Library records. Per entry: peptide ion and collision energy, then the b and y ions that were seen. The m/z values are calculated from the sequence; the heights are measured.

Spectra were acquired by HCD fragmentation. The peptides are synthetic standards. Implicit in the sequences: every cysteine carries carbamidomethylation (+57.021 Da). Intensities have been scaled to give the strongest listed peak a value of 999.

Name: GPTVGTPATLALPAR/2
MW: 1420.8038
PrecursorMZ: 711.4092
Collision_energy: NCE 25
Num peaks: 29
155.081 34 b(2)
175.119 11 y(1)
246.156 2 y(2)
256.129 135 b(3)
343.209 171 y(3)
355.198 100 b(4)
412.219 35 b(5)
455.279 39 y(9)++
456.293 48 y(4)
505.803 25 y(10)++
513.267 173 b(6)
527.330 59 y(5)
583.848 37 y(12)++
610.320 7 b(7)
634.372 11 y(13)++
640.414 39 y(6)
681.357 12 b(8)
682.898 33 y(14)++
741.462 45 y(7)
782.404 12 b(9)
812.499 33 y(8)
895.488 11 b(10)
909.552 999 y(9)
966.525 20 b(11)
1010.599 171 y(10)
1067.621 616 y(11)
1079.609 43 b(12)
1166.689 95 y(12)
1267.737 57 y(13)

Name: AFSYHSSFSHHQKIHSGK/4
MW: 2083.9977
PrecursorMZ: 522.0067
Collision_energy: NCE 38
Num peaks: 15
147.113 999 y(1)
204.134 582 y(2)
219.113 344 b(2)
291.166 844 y(3)
428.225 615 y(4)
467.764 447 y(8)++
539.606 384 y(14)+++
541.309 146 y(5)
653.344 131 y(11)++
669.404 285 y(6)
696.860 206 y(12)++
740.376 734 y(13)++
797.463 330 y(7)
808.906 405 y(14)++
934.522 260 y(8)

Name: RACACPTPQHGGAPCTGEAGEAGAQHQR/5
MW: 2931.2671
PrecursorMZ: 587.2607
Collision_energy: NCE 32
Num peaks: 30
175.119 135 y(1)
303.178 184 y(2)
348.680 159 y(6)++
384.199 211 y(7)++
440.236 269 y(3)
448.720 105 y(8)++
459.213 226 b(4)
477.231 543 y(9)++
512.750 577 y(10)++
523.567 63 y(15)+++
566.253 108 y(17)+++
577.271 162 y(11)++
590.261 112 b(10)++
605.782 387 y(12)++
618.772 68 b(11)++
619.244 270 b(5)
639.332 120 y(5)
647.282 347 b(12)++
656.305 410 y(13)++
682.801 999 b(13)++
696.354 477 y(6)
705.984 106 y(21)+++
731.327 106 b(14)++
736.321 101 y(14)++
767.391 362 y(7)
811.343 194 b(15)++
817.344 147 b(7)
896.433 104 y(8)
953.455 174 y(9)
1024.492 111 y(10)

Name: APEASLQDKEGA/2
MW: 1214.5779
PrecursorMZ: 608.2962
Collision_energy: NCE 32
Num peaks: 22
147.076 67 y(2)
169.097 383 b(2)
276.119 22 y(3)
298.140 555 b(3)
369.177 185 b(4)
404.214 163 y(4)
456.209 85 b(5)
519.241 274 y(5)
535.262 66 b(10)++
563.772 200 b(11)++
569.293 54 b(6)
572.778 999 y(11)++
647.299 204 y(6)
697.352 49 b(7)
760.384 198 y(7)
812.378 83 b(8)
847.416 422 y(8)
918.453 473 y(9)
940.473 48 b(9)
1047.495 370 y(10)
1069.516 42 b(10)
1144.548 37 y(11)

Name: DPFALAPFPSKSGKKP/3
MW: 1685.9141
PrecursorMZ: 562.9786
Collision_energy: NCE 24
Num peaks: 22
116.071 163 y(1)
213.087 200 b(2)
244.166 49 y(2)
360.155 380 b(3)
414.751 130 y(8)++
431.193 438 b(4)
488.285 31 y(9)++
536.811 637 y(10)++
544.277 201 b(5)
572.330 764 y(11)++
615.314 210 b(6)
628.872 999 y(12)++
664.390 806 y(13)++
712.366 15 b(7)
722.385 14 b(14)++
731.441 15 y(7)
737.924 512 y(14)++
786.433 160 b(15)++
828.494 92 y(8)
859.435 22 b(8)
975.562 10 y(9)
1072.615 31 y(10)

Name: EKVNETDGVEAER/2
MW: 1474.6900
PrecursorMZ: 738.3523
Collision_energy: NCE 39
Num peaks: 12
175.119 664 y(1)
258.145 201 b(2)
357.213 245 b(3)
375.199 380 y(3)
504.241 257 y(4)
603.310 95 y(5)
660.331 999 y(6)
775.358 242 y(7)
876.406 407 y(8)
1005.448 182 y(9)
1119.491 794 y(10)
1218.560 238 y(11)

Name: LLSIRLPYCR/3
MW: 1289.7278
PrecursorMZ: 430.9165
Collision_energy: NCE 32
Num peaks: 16
175.119 50 y(1)
227.175 32 b(2)
292.200 2 b(5)++
298.136 4 y(4)++
314.207 1 b(3)
335.150 10 y(2)
354.679 1 y(5)++
432.729 17 y(6)++
489.271 37 y(7)++
498.213 13 y(3)
532.787 999 y(8)++
583.393 10 b(5)
589.329 429 y(9)++
595.266 117 y(4)
708.350 64 y(5)
864.451 1 y(6)

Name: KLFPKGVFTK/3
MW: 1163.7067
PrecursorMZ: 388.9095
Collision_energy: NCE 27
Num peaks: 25
147.113 238 y(1)
198.118 14 y(3)++
242.186 49 b(2)
247.652 17 y(4)++
248.160 210 y(2)
276.163 15 y(5)++
307.705 24 b(5)++
336.216 8 b(6)++
340.211 72 y(6)++
385.750 14 b(7)++
388.737 867 y(7)++
395.229 434 y(3)
459.284 20 b(8)++
462.271 645 y(8)++
486.307 90 b(4)
494.297 100 y(4)
509.808 39 b(9)++
518.813 481 y(9)++
551.319 999 y(5)
614.402 55 b(5)
679.414 162 y(6)
770.492 17 b(7)
776.466 643 y(7)
917.561 16 b(8)
923.535 20 y(8)

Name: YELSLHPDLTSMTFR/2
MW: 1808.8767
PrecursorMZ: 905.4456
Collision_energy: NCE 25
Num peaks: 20
175.119 28 y(1)
293.113 74 b(2)
406.197 47 b(3)
493.229 41 b(4)
534.263 29 y(9)++
602.793 151 y(10)++
606.313 56 b(5)
641.308 30 y(5)
659.335 34 y(11)++
702.851 115 y(12)++
742.355 29 y(6)
743.372 419 b(6)
759.393 169 y(13)++
855.439 73 y(7)
955.452 45 b(8)
970.466 45 y(8)
1067.519 999 y(9)
1068.536 369 b(9)
1204.578 232 y(10)
1404.694 34 y(12)

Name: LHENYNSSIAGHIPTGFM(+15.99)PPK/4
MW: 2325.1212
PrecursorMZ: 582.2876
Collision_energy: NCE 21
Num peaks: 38
147.113 12 y(1)
244.166 7 y(2)
251.150 56 b(2)
329.153 17 b(5)++
341.218 57 y(3)
346.675 10 y(6)++
386.175 185 b(6)++
429.691 208 b(7)++
445.726 282 y(8)++
461.248 111 y(13)+++
473.207 32 b(8)++
488.254 23 y(4)
490.259 40 y(14)+++
494.236 61 b(4)
502.268 12 y(9)++
519.269 18 y(15)+++
529.749 17 b(9)++
545.602 7 b(15)+++
565.267 42 b(10)++
570.797 38 y(10)++
599.308 224 y(11)++
634.826 999 y(12)++
635.322 731 y(5)
657.299 176 b(5)
662.307 33 b(12)++
691.368 645 y(13)++
718.849 68 b(13)++
734.884 418 y(14)++
771.342 139 b(6)
778.401 309 y(15)++
793.391 23 y(7)
817.900 12 b(15)++
835.422 40 y(16)++
846.410 12 b(16)++
858.374 79 b(7)
890.444 300 y(8)
945.406 111 b(8)
1003.528 24 y(9)